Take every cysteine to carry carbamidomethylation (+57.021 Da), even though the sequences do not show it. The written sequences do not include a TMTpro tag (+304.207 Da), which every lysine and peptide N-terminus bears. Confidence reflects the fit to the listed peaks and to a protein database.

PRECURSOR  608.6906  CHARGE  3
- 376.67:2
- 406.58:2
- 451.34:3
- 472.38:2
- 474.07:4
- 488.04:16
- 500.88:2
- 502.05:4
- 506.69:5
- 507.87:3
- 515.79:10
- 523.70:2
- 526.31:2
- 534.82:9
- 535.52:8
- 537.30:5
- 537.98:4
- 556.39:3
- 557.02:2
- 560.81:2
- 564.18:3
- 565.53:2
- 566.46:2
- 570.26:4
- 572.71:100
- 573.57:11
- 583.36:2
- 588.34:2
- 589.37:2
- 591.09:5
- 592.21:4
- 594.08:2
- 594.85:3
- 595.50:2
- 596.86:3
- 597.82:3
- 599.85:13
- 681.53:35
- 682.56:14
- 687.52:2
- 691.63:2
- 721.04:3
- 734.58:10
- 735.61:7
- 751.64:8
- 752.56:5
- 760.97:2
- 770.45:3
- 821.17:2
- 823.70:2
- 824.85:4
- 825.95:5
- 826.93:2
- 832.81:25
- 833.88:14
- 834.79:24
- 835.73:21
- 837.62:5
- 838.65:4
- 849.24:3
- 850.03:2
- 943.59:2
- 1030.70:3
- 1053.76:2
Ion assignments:
751.64,y6
572.71,y10(2+)
566.46,b2
681.53,b3
837.62,b5
488.04,b6(2+)
734.58,y6-NH3
682.56,b3 iso1
Interpretation: NFDVGHVPIRLPR, probable, 85%
PTMs: only the fixed ones | Share of listed intensity explained: 41% | Bond coverage: 5 of 12 | Protein: Methionine aminopeptidase 2 (METAP2, P50579) | Residues: 386-398 | Taxon: Homo sapiens | Neutral mass: 1823.050 Da | Order not fixed by the main ion series: N1-F2, V4-G5, P8-R13

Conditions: The sample material stems from Homo sapiens. Experimental condition: strain: HEK293T; material: cell lysate, soluble fraction after heating; treatment: thermal gradient 42-62 °C (PISA). Protease used: trypsin. Run on Orbitrap Eclipse, fragmented with CID. Low-resolution MS/MS; allow 0.5 m/z on fragment masses.